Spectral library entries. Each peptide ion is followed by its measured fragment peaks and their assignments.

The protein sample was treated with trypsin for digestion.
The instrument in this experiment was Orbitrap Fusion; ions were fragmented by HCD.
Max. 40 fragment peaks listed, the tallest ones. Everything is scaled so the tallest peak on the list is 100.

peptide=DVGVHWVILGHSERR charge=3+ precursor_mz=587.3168
166.114	16	y2^2+
173.425	62	?
173.434	18	?
175.119	24	y1
187.108	61	a2
188.103	10	?
202.078	37	?
215.103	13	b2
272.124	25	b3
286.473	10	?
294.157	13	internal GVH
324.146	11	?
458.248	10	?
463.922	43	?
464.256	50	?
504.275	13	?
504.609	13	?
509.219	11	?
515.284	14	?
515.952	18	y13^3+
516.289	36	?
533.810	38	y9^2+
548.977	18	y14^3+
549.310	24	y14^3+ 13C
556.247	37	?
562.050	10	?
565.251	72	?
569.751	14	?
578.260	36	?
581.645	11	parent-NH3^3+
618.340	20	y10-NH3^2+
626.851	100	y10^2+
695.379	88	y11^2+
744.905	12	?
757.997	10	?
773.424	43	y13^2+
773.926	81	?
1114.961	10	?
1135.578	21	?
1566.392	11	?
Confidence: confident